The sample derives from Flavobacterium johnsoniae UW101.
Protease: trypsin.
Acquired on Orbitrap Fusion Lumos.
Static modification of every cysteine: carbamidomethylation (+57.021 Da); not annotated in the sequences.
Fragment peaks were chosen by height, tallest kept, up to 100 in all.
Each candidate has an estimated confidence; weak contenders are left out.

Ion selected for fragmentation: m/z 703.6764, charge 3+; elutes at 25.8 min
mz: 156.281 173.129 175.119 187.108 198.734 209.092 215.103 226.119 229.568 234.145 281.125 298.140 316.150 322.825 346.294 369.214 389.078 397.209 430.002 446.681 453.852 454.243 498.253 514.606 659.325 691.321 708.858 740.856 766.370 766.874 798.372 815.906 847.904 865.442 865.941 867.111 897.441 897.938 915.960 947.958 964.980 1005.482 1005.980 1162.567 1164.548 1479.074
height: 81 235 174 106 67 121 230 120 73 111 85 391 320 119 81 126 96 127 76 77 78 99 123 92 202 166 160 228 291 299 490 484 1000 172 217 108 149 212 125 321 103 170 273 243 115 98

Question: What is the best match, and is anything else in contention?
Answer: VDTVVDVSEEEAREM[+15.9949]TKR (confidence 99%)

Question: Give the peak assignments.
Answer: 847.904 is y14++, 798.372 is y13++, 815.906 is y14-CH4SO++, 298.140 is b3-H2O, 947.958 is y16++, 316.150 is b3, 766.874 is y13-CH4SO++ 13C, 766.370 is y13-CH4SO++, 1005.980 is y17++ 13C, 215.103 is b2, 740.856 is y12++, 865.941 is y15-CH4SO++ 13C, 897.938 is y15++ 13C, 659.325 is y11-CH4SO++, 175.119 is y1, 865.442 is y15-CH4SO++, 1005.482 is y17++, 691.321 is y11++, 708.858 is y12-CH4SO++, 897.441 is y15++, 397.209 is b4-H2O, 915.960 is y16-CH4SO++, 187.108 is a2, 454.243 is y7++